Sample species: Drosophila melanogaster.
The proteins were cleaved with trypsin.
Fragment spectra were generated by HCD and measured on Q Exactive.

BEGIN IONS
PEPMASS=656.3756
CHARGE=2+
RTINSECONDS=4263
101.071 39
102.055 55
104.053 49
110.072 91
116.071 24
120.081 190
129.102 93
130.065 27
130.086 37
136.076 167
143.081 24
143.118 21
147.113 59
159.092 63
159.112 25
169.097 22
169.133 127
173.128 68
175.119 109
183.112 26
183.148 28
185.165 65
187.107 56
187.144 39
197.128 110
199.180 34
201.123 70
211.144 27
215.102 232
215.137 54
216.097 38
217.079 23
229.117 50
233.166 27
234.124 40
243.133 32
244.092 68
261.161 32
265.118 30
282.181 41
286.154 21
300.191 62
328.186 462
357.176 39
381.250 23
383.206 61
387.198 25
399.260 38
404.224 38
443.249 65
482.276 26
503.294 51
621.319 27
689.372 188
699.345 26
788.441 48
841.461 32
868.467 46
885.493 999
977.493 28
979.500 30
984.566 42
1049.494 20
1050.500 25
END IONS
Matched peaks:
y1 175.119
y3 404.224
y4 503.294
y5 689.372
y6 788.441
y7 885.493
y7++ 443.249
y8 984.566
b2 215.102
b3 328.186
y2-NH3 286.154
y3-NH3 387.198
y7-NH3 868.467
a2 187.107
a3 300.191
int VP-CO 169.133
int VT-CO 173.128
int VT-H2O 183.112
int VP 197.128
int VT 201.123
int DL 229.117
int PVW 383.206
int VPVW 482.276
Imm-Q 101.071
Imm-W 159.092
Possible identities:
#1 VDLVPVWVTQR (confidence 0.99)
Mods: none; Formula: C61H98N16O16; Calculated mass: 1310.7347 Da; Mass error: +1.5 ppm; Explained intensity: 64%; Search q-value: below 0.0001; Protein match: Nucleolar GTP-binding protein 2 (Ns2, Q7JXU4); Order not fixed by the main ion series: V1-D2, T9-Q10